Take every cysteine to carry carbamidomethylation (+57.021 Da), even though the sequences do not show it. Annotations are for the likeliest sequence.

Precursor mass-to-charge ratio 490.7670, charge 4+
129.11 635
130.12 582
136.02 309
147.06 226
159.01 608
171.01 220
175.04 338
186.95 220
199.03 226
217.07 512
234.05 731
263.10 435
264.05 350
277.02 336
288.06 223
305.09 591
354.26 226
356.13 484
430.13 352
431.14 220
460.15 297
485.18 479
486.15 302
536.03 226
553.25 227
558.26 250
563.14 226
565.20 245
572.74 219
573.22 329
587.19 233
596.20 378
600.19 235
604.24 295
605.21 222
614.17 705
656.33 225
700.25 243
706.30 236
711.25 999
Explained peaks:
y1-18 129.11
y1 147.06
Imm-W 159.01
a2 186.95
y2 234.05
b5^2 277.02
y3-17 288.06
y3 305.09
b5 553.25
b10^2 565.20
y5-17 587.19
y5 604.24
b6 700.25
Best hit: ITSHNFKPFGQVIWASK (prob. 90%)
Mods: none; Formula: C93H138N24O23; Share of listed intensity explained: 33%; Bond coverage: 7 of 16; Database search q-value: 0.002; From protein: Ureidoglycolate hydrolase (Tery_0518, Q118V3); Protein's organism: Trichodesmium erythraeum; Stretches of unproven order: I1-N5, K7-G10, Q11-V12, I13-W14

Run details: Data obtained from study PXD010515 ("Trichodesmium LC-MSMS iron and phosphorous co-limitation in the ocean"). Source species: Trichodesmium erythraeum IMS101. Conditions of this sample: strain: IMS101. Protease for the digest: trypsin. For these measurements the instrument was Orbitrap Fusion. Low-resolution MS/MS; allow 0.5 m/z on fragment masses.